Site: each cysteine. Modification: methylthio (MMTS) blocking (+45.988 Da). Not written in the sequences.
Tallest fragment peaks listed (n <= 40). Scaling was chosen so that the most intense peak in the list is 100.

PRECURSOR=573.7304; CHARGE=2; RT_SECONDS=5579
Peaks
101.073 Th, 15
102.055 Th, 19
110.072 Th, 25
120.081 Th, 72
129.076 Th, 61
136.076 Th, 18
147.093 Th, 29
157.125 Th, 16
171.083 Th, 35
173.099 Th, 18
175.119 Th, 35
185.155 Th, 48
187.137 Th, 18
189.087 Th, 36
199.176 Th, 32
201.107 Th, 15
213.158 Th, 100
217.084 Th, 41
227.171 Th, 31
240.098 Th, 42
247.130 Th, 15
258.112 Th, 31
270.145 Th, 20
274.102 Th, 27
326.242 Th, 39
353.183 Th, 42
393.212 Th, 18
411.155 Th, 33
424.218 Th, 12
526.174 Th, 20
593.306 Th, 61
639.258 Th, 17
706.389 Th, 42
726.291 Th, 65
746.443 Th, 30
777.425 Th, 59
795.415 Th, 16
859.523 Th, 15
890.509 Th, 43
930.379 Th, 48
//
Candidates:
1. TDGFSLDSCR, 0.99
Mods: only the fixed ones
Calculated mass: 1145.4481 Da
Share of listed intensity explained: 26%
Backbone bonds with an ion: 6 of 9
Identified fragments: 175.12: y1; 526.17: y4; 639.26: y5; 726.29: y6; 930.38: y8; 217.08: b2; 274.10: b3; 189.09: a2; 120.08: imm F

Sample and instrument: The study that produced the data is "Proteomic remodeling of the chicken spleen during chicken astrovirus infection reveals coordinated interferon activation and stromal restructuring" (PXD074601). Sample species: Gallus gallus. The sample: strain: specific-pathogen-free White Leghorn; material: spleen; time: 4 days post-infection. Proteins were proteolysed with trypsin. The mass spectrometer used for acquisition was Q Exactive.